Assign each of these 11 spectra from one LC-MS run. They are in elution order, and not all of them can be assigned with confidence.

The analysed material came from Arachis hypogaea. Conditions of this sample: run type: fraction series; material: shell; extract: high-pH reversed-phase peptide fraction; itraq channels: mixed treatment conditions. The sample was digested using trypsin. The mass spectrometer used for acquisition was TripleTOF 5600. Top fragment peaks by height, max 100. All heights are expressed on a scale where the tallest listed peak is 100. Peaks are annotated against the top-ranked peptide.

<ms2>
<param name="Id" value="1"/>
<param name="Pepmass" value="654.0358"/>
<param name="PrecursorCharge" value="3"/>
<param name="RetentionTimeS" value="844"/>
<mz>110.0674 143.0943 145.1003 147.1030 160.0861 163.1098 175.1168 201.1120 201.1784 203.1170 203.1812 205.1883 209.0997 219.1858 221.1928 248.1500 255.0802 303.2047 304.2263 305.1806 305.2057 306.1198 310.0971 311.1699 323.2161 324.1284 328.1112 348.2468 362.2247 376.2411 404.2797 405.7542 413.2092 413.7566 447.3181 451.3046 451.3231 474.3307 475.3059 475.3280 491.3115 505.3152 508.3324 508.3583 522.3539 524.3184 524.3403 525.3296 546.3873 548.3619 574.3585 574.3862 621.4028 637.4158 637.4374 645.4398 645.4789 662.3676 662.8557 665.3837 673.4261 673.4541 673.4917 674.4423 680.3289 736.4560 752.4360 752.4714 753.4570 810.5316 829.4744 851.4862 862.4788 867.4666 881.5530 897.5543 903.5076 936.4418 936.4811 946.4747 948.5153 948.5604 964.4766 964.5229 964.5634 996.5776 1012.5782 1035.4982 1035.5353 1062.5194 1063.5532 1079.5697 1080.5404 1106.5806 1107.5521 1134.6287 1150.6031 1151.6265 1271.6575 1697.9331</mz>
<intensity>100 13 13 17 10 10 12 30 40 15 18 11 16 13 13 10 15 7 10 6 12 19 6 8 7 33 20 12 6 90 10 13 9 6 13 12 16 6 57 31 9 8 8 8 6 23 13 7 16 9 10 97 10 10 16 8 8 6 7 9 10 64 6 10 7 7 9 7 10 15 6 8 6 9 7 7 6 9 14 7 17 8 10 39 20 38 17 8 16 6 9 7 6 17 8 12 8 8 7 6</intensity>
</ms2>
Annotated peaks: 451.3231 (y1 +K[+304.2054]); 508.3324 (y2 +G); 736.4560 (y4 +DL); 851.4862 (y5 +D); 964.5229 (y6 +P[+15.9949]); 1079.5697 (y7 +D); 1150.6031 (y8 +A); 574.3862 (b3 +[+304.2054]-AVV); 673.4541 (b4 +V); 405.7542 (b5^2 +H); 881.5530 (b6 +A); 996.5776 (b7 +D); 491.3115 (y2-NH3); 1062.5194 (y7-NH3); 447.3181 (a2); 546.3873 (a3); 324.1284 (int(HAD))
Peptide matches:
* [+304.2054]-AVVVHADP[+15.9949]DDLGK[+304.2054] | low, 40%
* none of these | low, 60%

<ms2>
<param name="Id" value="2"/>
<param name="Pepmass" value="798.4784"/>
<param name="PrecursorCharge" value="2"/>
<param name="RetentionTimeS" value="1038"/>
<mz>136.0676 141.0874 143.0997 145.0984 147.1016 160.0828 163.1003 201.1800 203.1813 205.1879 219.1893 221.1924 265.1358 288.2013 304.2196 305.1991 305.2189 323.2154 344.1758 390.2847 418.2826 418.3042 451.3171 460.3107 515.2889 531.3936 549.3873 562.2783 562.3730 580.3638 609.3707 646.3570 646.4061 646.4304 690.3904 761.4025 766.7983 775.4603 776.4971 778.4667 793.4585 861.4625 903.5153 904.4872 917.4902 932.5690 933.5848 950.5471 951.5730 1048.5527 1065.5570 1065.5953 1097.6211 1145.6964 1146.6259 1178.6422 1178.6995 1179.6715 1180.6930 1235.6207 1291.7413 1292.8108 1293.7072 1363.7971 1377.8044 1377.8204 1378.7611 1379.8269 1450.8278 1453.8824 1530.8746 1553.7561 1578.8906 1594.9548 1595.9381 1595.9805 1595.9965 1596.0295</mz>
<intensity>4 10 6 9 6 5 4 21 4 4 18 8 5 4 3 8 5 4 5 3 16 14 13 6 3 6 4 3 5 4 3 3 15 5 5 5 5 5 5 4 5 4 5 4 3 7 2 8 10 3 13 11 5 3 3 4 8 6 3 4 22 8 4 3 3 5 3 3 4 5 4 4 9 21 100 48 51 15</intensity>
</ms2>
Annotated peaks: 451.3171 (y1 +K[+304.2054]); 580.3638 (y2 +E); 950.5471 (y5 +EQL); 1065.5570 (y6 +N[+0.9840]); 1178.6422 (y7 +I); 418.3042 (b1 +[+304.2054]-I); 646.4061 (b3 +IN[+0.9840]); 775.4603 (b4 +E); 903.5153 (b5 +Q); 1048.5527 (y6-NH3); 1595.9381 (precursor)
Peptide matches:
* [+304.2054]-IIN[+0.9840]EQLEK[+304.2054] | fairly high, 90%

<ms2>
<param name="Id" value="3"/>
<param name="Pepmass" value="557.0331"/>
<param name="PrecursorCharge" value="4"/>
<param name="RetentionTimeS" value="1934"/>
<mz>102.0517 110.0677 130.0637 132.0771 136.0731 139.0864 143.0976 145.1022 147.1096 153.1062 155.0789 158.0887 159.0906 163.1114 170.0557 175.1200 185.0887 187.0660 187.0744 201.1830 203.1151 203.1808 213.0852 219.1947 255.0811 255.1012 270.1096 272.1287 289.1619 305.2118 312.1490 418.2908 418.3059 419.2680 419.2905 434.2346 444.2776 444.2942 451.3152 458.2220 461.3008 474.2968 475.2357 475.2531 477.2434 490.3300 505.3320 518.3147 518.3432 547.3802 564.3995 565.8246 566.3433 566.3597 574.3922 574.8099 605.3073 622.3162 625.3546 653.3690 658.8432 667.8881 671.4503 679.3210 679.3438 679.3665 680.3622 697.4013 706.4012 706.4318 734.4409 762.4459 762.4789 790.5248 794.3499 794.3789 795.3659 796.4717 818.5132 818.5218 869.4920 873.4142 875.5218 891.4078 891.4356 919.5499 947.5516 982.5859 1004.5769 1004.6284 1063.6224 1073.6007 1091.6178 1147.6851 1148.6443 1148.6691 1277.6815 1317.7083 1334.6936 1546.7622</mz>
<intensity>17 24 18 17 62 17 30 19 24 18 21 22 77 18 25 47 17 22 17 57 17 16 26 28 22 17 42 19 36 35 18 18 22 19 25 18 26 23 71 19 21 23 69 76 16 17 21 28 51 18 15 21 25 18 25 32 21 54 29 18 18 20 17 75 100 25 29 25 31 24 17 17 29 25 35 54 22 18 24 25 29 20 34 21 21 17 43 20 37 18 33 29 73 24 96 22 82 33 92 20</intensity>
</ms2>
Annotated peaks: 175.1200 (y1 +R); 289.1619 (y2 +N); 475.2357 (y3 +W); 622.3162 (y4 +F); 679.3210 (y5 +G); 794.3499 (y6 +N[+0.9840]); 891.4078 (y7 +P); 574.3922 (b2 +[+304.2054]-RL); 671.4503 (b3 +P); 818.5218 (b4 +F); 947.5516 (b5 +E); 1004.5769 (b6 +G); 1091.6178 (b7 +S); 1148.6443 (b8 +G); 1277.6815 (b9 +E); 1334.6936 (b10 +G); 1546.7622 (b12 +PN[+0.9840]); 458.2220 (y3-NH3); 1073.6007 (b7-H2O); 565.8246 (b8-H2O^2); 658.8432 (b10-H2O^2); 790.5248 (a4); 1063.6224 (a7); 270.1096 (int(GPN[+0.9840])); 159.0906 (imm. W); 305.2118 (cleaved tag)
Peptide matches:
* [+304.2054]-RLPFEGSGEGPN[+0.9840]GFWNR | high, 98%

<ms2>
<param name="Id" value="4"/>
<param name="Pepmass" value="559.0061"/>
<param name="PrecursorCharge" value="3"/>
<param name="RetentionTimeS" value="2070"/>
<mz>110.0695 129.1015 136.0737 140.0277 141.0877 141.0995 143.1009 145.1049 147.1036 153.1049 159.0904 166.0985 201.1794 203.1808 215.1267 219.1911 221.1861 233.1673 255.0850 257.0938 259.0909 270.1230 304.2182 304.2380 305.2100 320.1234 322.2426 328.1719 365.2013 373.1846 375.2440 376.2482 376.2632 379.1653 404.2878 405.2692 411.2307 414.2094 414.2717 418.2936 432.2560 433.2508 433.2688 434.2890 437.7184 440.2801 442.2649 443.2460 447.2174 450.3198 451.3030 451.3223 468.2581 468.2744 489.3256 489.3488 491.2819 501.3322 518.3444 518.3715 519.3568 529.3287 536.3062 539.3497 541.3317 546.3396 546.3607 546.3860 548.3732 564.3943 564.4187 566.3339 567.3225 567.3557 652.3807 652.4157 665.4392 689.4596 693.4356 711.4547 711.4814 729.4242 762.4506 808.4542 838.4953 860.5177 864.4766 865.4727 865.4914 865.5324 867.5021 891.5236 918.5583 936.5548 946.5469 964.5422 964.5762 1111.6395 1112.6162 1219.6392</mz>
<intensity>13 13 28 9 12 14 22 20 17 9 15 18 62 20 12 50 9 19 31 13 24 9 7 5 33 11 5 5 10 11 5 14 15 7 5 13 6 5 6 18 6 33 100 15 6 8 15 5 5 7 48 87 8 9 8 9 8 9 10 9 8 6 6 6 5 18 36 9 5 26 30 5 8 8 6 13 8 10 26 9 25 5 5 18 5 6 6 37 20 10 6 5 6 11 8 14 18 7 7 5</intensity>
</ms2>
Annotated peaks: 451.3223 (y1 +K[+304.2054]); 564.3943 (y2 +L); 711.4814 (y3 +F); 434.2890 (y5^2 +GV); 433.2688 (b1 +[+304.2054]-Q); 546.3607 (b2 +I); 693.4356 (b3 +F); 808.4542 (b4 +N[+0.9840]); 865.4727 (b5 +G); 964.5422 (b6 +V); 1112.6162 (y7-NH3); 529.3287 (b2-NH3); 946.5469 (b6-H2O); 405.2692 (a1); 518.3715 (a2); 665.4392 (a3); 936.5548 (a6); 320.1234 (int(FN[+0.9840]G))
Peptide matches:
* [+304.2054]-QIFN[+0.9840]GVFLK[+304.2054] | high, 99%

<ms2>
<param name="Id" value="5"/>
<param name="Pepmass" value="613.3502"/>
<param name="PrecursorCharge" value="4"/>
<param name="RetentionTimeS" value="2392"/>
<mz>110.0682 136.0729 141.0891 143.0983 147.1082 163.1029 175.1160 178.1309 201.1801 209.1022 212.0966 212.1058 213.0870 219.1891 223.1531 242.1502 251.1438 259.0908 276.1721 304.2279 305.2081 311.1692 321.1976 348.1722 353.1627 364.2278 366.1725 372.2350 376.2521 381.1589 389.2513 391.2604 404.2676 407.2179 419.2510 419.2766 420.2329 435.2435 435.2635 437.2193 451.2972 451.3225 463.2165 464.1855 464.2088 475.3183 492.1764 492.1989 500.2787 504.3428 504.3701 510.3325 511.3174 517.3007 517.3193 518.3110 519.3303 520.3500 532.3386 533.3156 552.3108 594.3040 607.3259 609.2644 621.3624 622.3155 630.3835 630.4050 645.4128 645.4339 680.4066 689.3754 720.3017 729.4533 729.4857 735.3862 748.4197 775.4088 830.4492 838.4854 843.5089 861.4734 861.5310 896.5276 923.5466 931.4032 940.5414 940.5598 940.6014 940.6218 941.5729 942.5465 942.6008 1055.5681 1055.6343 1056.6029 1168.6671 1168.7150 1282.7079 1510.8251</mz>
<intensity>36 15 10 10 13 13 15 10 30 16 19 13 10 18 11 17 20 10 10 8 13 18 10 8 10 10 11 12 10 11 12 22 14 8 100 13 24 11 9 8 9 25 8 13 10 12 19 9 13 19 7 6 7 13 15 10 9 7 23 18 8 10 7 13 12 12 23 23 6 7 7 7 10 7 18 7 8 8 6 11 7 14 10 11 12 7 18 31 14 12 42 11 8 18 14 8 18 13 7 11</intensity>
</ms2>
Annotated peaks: 175.1160 (y1 +R); 276.1721 (y2 +T); 389.2513 (y3 +L); 517.3007 (y4 +Q); 630.3835 (y5 +L); 729.4533 (y6 +V); 843.5089 (y7 +N); 940.5598 (y8 +P); 1055.5681 (y9 +D); 1168.6671 (y10 +I); 419.2510 (b1 +[+304.2054]-N); 532.3386 (b2 +L); 645.4339 (b3 +I); 1282.7079 (b9); 1510.8251 (b11 +ID); 861.4734 (b13^2 +PN); 500.2787 (y4-NH3); 923.5466 (y8-NH3); 391.2604 (a1); 504.3428 (a2); 311.1692 (int(PNV)); 552.3108 (int(PNVLQ))
Peptide matches:
* [+304.2054]-NLILQGDAH[+15.9949]IDPNVLQLTR | low, 60%
* none of these | low, 40%

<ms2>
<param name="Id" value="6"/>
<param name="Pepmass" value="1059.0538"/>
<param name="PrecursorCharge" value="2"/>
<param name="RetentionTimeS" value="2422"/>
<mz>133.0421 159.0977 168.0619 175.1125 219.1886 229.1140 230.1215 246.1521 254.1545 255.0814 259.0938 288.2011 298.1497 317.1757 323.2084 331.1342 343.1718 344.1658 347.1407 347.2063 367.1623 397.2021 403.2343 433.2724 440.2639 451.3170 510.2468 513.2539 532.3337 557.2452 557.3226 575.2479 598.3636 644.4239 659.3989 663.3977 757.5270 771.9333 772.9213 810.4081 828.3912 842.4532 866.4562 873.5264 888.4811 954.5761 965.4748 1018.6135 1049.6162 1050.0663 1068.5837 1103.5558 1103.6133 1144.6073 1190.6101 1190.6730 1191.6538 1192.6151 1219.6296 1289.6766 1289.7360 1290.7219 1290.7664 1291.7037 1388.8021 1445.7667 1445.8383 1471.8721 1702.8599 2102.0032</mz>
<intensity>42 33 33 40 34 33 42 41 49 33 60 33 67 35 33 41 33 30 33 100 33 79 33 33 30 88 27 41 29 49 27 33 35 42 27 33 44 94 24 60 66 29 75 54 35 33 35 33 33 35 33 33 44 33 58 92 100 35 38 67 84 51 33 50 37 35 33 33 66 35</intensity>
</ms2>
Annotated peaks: 246.1521 (y2 +AR); 347.2063 (y3 +T); 1190.6101 (y11); 1289.6766 (y12 +V); 1445.7667 (y14 +GV); 771.9333 (y15^2 +P); 1702.8599 (y16 +C[+57.0215]); 229.1140 (b2 +VE); 575.2479 (b5 +SVC[+57.0215]); 828.3912 (b8 +PGV); 397.2021 (b4-H2O); 557.2452 (b5-H2O); 133.0421 (imm. C(cam))
Peptide matches:
* VESVC[+57.0215]PGVVSC[+57.0215]ADILAITAR | medium, 75%
* none of these | very low, 25%

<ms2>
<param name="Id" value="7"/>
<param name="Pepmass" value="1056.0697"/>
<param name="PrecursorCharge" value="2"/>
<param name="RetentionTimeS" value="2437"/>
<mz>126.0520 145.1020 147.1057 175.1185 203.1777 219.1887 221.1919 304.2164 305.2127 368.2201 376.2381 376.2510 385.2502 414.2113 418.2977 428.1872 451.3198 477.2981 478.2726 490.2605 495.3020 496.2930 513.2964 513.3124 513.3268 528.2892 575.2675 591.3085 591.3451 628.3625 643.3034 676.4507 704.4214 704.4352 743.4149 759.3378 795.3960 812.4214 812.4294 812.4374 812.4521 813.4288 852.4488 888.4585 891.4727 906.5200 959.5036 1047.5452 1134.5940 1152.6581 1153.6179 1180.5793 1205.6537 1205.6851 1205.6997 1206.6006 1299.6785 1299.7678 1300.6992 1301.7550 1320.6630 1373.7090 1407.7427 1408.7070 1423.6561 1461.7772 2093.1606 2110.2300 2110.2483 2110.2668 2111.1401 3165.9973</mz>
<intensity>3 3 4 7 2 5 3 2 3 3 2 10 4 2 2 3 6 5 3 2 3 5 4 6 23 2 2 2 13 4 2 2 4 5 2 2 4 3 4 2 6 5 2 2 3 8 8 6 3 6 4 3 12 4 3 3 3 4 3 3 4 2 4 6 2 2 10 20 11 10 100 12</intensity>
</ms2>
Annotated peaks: 175.1185 (y1 +R); 385.2502 (y3 +PL); 513.3124 (y4 +Q); 812.4294 (y7 +PSN[+0.9840]); 959.5036 (y8 +F); 1205.6537 (y10 +FV); 1320.6630 (y11 +D); 376.2510 (b1 +[+304.2054]-A); 477.2981 (b2 +T); 591.3451 (b3 +N); 704.4214 (b4 +I); 1299.6785 (b9); 495.3020 (y4-H2O); 496.2930 (y4-NH3); 795.3960 (y7-NH3); 888.4585 (b6-H2O); 1134.5940 (b8-H2O); 1047.5452 (precursor-NH3^2); 305.2127 (cleaved tag)
Peptide matches:
* [+304.2054]-ATNISDFVFPSN[+0.9840]QPLR | high, 98%

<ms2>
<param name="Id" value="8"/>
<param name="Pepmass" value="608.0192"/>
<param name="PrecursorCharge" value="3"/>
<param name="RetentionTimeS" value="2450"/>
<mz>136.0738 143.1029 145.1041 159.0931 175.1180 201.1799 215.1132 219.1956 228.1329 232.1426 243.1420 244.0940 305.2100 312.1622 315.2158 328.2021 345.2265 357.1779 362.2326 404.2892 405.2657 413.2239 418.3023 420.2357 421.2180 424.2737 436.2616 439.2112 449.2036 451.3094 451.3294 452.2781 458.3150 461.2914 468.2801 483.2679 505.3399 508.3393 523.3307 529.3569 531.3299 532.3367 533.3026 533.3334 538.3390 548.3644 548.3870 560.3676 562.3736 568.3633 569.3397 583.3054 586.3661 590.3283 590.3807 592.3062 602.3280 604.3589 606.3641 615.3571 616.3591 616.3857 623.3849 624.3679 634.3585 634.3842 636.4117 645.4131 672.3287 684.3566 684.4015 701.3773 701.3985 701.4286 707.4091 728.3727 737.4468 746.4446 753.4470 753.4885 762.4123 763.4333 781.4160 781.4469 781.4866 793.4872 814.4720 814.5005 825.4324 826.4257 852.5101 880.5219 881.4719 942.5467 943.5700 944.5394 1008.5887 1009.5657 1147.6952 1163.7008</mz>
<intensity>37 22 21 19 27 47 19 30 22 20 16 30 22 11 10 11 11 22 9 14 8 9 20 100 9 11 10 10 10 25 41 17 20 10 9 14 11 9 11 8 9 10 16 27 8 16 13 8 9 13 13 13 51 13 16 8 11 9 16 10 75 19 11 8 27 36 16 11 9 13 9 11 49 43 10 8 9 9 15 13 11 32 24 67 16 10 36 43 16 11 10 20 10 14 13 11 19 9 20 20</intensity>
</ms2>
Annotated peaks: 175.1180 (y1 +R); 232.1426 (y2 +G); 345.2265 (y3 +I); 458.3150 (y4 +L); 586.3661 (y5 +Q); 701.3985 (y6 +N[+0.9840]); 814.4720 (y7 +L); 942.5467 (y8 +Q); 468.2801 (y12^3); 420.2357 (b1 +[+304.2054]-D); 533.3334 (b2 +L); 634.3842 (b3 +T); 781.4469 (b4 +F); 880.5219 (b5 +V); 1008.5887 (b6 +Q); 215.1132 (y2-NH3); 328.2021 (y3-NH3); 569.3397 (y5-NH3); 684.3566 (y6-NH3); 616.3591 (b3-H2O); 763.4333 (b4-H2O); 505.3399 (a2); 753.4470 (a4); 357.1779 (int(QLN[+0.9840]))
Peptide matches:
* [+304.2054]-DLTFVQLN[+0.9840]QLIGR | high, 99%

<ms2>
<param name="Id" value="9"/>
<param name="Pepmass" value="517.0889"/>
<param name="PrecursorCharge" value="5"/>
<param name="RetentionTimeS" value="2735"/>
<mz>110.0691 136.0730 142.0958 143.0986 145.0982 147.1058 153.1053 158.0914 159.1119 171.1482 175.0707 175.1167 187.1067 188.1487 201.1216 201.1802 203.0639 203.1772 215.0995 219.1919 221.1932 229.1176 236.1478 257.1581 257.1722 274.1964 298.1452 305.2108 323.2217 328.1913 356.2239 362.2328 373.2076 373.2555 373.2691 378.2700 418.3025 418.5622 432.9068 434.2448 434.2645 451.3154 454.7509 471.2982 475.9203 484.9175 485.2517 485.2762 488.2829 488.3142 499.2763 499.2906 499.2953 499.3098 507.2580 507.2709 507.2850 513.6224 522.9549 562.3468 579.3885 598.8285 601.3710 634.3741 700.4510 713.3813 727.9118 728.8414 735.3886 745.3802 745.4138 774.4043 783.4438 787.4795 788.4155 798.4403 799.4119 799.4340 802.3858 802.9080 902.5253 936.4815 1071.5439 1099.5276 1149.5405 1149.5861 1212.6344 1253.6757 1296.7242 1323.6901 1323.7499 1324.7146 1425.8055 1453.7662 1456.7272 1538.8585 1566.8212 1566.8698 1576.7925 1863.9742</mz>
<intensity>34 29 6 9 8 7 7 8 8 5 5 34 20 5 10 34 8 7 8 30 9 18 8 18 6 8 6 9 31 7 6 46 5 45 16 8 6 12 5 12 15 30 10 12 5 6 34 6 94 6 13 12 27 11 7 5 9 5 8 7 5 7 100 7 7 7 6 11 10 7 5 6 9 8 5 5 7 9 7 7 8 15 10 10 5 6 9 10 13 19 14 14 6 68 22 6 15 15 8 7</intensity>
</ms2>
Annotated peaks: 451.3154 (y1 +K[+304.2054]); 799.4340 (b4); 936.4815 (b5 +H); 1099.5276 (b6 +Y); 1212.6344 (b7 +I); 1456.7272 (b9 +ED); 728.8414 (b9^2); 802.3858 (b10^2 +F); 562.3468 (y2-NH3); 1071.5439 (a6); 110.0691 (imm. H); 136.0730 (imm. Y); 305.2108 (cleaved tag)
Peptide matches:
* [+304.2054]-EIHDHYIEDFIAVLQK[+304.2054] isolated at M+3 | low, 45%
* none of these | low, 55%

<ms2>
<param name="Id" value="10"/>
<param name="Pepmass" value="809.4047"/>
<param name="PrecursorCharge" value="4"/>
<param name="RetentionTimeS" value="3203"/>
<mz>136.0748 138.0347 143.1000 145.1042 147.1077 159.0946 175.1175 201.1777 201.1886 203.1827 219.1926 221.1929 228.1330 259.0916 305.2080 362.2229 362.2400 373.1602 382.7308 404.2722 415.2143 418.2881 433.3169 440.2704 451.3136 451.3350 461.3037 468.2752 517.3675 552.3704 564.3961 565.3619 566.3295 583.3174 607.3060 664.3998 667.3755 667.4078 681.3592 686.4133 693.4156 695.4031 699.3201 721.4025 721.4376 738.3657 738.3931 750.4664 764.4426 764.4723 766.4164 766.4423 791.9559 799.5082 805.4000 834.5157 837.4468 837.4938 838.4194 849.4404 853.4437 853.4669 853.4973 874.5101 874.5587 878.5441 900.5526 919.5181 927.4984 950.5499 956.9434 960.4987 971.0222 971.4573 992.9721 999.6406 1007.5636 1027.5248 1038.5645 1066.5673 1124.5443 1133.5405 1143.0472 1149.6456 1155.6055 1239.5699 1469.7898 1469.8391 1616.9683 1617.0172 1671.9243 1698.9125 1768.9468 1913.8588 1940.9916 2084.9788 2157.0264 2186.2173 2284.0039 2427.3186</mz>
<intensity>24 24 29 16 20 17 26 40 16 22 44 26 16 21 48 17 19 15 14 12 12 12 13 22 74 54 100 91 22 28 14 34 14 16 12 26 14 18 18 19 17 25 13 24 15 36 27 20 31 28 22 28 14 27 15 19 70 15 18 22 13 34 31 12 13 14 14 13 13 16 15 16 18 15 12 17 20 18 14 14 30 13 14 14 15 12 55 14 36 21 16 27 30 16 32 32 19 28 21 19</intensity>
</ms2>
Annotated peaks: 175.1175 (y1 +R); 805.4000 (y6); 956.9434 (y16^2); 2084.9788 (y18 +TA); 2284.0039 (y21 +GAA); 362.2400 (b1 +[+304.2054]-G); 566.3295 (b3 +GF); 681.3592 (b4 +D); 738.3657 (b5 +G); 837.4468 (b6 +V); 950.5499 (b7 +L); 1007.5636 (b8 +G); 1149.6456 (b10 +AA); 1133.5405 (y21-H2O^2); 1239.5699 (y23-H2O^2); 159.0946 (imm. W)
Peptide matches:
* [+304.2054]-GGFDGVLGAATATFRPGDN[+0.9840]GDFSEDLWR isolated at M+1 | low, 45%
* [+304.2054]-GGFDGVLGAATATFRPGDNGDFSEDLWR isolated at M+2 | very low, 35%
* none of these | very low, 20%
Either deamidation, or the instrument picked a heavier isotope.

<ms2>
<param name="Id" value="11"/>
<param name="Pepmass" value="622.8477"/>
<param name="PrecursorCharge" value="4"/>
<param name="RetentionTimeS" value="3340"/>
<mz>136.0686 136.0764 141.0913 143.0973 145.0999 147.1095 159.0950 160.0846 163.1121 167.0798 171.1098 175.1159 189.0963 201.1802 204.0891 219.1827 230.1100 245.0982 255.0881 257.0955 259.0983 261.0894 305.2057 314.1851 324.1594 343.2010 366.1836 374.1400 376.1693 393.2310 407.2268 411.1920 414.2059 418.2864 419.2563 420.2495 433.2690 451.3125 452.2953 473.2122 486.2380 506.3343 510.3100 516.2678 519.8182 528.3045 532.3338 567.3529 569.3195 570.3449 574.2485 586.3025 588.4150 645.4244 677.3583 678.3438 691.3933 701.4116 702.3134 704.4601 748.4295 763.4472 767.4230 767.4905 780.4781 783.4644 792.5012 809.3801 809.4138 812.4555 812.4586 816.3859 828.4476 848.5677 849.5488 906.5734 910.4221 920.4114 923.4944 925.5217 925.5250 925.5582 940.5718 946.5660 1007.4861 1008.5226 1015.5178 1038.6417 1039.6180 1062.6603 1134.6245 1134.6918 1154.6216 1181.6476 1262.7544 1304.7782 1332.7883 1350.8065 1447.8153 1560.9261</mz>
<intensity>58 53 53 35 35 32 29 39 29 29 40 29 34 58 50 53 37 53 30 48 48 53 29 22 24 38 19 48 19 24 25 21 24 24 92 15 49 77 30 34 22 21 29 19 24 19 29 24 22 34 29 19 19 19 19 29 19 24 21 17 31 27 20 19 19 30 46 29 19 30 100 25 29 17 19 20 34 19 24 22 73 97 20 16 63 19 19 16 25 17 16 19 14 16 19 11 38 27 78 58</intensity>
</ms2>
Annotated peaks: 175.1159 (y1 +R); 678.3438 (y5); 809.3801 (y6 +M); 910.4221 (y7 +T); 1007.4861 (y8 +P); 433.2690 (b1 +[+304.2054]-Q); 812.4555 (b4 +HLE); 925.5250 (b5 +L); 1038.6417 (b6 +L); 519.8182 (b6^2); 1134.6918 (b7-NH3); 567.3529 (b7-H2O^2); 1262.7544 (b8-H2O)
Peptide matches:
* [+304.2054]-QHLELLLESIPTMFQNNR isolated at M+1 | fairly high, 85%
* none of these | very low, 15%